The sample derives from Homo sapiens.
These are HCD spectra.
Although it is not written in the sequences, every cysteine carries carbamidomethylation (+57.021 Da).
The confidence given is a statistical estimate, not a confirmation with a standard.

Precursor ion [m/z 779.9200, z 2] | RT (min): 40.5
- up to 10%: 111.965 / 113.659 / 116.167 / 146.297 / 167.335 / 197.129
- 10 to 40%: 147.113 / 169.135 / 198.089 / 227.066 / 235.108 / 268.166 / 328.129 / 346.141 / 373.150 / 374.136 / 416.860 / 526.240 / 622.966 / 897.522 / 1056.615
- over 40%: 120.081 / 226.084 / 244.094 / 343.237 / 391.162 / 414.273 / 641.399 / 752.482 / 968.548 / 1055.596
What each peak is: y1 (147.113) | y3 (343.237) | y4 (414.273) | y6 (641.399) | y8 (897.522) | y9 (968.548) | y10 (1055.596) | b2 (244.094) | b3 (391.162) | b2-H2O (226.084) | b2-NH3 (227.066) | b3-H2O (373.150) | b3-NH3 (374.136) | int(PV-CO) (169.135) | int(PV) (197.129) | int(APV) (268.166) | F immonium (120.081)
Candidate peptides:
  QDFLSAQQVQAPVK - 0.99
Modifications: none | Bonds covered: 9 of 13 | Source protein: Protein-arginine deiminase type-4 (PADI4, Q9UM07) | Location: 448-461